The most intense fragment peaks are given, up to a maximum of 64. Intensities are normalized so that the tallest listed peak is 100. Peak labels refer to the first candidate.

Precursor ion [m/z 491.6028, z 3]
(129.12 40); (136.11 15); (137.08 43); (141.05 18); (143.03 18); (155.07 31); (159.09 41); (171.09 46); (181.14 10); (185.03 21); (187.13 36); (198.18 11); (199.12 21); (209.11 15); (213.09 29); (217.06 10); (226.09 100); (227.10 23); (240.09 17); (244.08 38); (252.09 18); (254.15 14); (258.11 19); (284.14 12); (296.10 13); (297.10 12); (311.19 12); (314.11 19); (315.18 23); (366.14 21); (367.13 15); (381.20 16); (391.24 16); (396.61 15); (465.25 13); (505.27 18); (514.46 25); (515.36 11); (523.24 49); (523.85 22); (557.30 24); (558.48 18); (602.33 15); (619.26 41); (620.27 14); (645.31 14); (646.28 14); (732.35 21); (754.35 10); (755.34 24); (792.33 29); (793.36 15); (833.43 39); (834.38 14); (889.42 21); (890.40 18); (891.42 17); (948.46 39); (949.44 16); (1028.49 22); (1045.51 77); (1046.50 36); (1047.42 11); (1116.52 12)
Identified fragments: y1 155.07, y2 254.15, y3 391.24, y4 505.27, y5 619.26, y6 732.35, y7 833.43, y8 948.46, y9 1045.51, y9^2+ 523.24, y10 1116.52, b2 171.09, b3 258.11, y1-H2O 137.08, y5-NH3 602.33, y9-NH3 1028.49, b3-H2O 240.09, a2 143.03, y5 13C 620.27, y7 13C 834.38, y8 13C 949.44, y9 13C 1046.50
Peptide candidates:
1. IGSVAPDTINNHVK(+8), probability 0.99
Molecular formula: C57[13C]6H105N17[15N]2O21 | Monoisotopic mass: 1471.7874 Da | Protein: Nuclear receptor-binding protein (NRBP1, Q9UHY1) | Residues: 218-231 | Protein's organism: Homo sapiens

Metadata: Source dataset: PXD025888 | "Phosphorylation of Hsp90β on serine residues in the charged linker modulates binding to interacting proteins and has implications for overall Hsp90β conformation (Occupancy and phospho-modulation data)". Source species: Homo sapiens. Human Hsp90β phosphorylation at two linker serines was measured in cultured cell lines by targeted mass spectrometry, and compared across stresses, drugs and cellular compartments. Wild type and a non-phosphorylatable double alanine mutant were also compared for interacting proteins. Data were collected on Orbitrap Fusion. Low-resolution MS/MS; allow 0.5 m/z on fragment masses.